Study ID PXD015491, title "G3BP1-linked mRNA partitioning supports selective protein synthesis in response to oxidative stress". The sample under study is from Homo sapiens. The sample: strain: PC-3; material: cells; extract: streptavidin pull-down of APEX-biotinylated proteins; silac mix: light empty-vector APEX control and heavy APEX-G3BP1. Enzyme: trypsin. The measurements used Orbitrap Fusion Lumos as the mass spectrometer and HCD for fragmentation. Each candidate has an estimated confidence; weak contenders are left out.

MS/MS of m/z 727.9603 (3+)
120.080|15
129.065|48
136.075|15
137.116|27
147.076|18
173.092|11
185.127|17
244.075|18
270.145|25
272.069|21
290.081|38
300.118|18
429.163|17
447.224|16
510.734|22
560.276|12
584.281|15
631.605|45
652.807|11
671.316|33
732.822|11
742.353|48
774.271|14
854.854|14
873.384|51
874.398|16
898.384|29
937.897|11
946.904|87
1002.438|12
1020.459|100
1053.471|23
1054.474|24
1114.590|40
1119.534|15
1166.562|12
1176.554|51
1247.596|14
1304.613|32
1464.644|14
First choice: EC[Carbamidomethyl]PSDEC[Carbamidomethyl]GAGVFMASHFDR[Label:13C(6)15N(4)]
Match confidence: firm, 99%
Competing matches: nothing close
Mods: carbamidomethylation on C2, carbamidomethylation on C7 and a heavy SILAC label on R19
Mass error: +0.1 ppm
Matched intensity: 77%
Bonds covered: 15 of 18
Species: Homo sapiens
Neutral mass: 2180.859 Da
Stretches of unproven order: E1-C2, D5-E6, F17-D18
Identified fragments:
120.080|15 immonium F
129.065|48 int GA
136.075|15 n/a
137.116|27 n/a
147.076|18 n/a
173.092|11 n/a
185.127|17 y1
244.075|18 n/a
270.145|25 n/a
272.069|21 b2-H2O
290.081|38 b2
300.118|18 int PSD
429.163|17 int PSDE
447.224|16 y3
510.734|22 y8^2+
560.276|12 y9^2+
584.281|15 y4
631.605|45 y17^3+
652.807|11 y12^2+
671.316|33 y5
732.822|11 y13^2+
742.353|48 y6
774.271|14 n/a
854.854|14 y15^2+
873.384|51 y7
874.398|16 n/a
898.384|29 y16^2+
937.897|11 y17-H2O^2+
946.904|87 y17^2+
1002.438|12 y8-H2O
1020.459|100 y8
1053.471|23 n/a
1054.474|24 n/a
1114.590|40 n/a
1119.534|15 y9
1166.562|12 n/a
1176.554|51 y10
1247.596|14 y11
1304.613|32 y12
1464.644|14 y13